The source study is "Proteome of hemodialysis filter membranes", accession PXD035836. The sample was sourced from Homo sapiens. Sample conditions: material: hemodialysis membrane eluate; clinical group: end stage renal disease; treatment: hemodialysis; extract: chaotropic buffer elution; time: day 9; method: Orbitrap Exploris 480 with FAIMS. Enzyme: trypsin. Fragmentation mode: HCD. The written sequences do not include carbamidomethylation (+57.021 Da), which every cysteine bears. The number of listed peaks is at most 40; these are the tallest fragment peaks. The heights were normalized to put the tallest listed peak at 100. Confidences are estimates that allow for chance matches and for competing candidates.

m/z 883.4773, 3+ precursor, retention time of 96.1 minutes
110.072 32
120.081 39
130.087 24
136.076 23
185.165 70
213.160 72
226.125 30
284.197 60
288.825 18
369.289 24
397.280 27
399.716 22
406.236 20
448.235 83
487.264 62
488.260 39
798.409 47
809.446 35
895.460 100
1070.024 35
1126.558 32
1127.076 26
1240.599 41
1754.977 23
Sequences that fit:
* LVALLNTLDRWIDETPPVDQPSR - 0.90
Modifications: none
Elemental formula: C118H190N32O37
Monoisotopic mass: 2647.3970 Da
Matched intensity: 62%
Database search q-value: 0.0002
Source protein: Serine/threonine-protein phosphatase 2A activator (PTPA, Q15257)
Location: 112-134
Species: Homo sapiens
Stretches of unproven order: L1-V2, N6-T15, P17-D19, Q20-R23
Fragment annotation:
m/z 895.460: y(8)
m/z 448.235: y(8)^2+
m/z 213.160: b(2)
m/z 185.165: a(2)
m/z 487.264: y(4)
m/z 284.197: b(3)
m/z 798.409: y(7)
m/z 1070.024: y(18)^2+
m/z 1126.558: y(19)^2+
m/z 397.280: b(4)
m/z 369.289: a(4)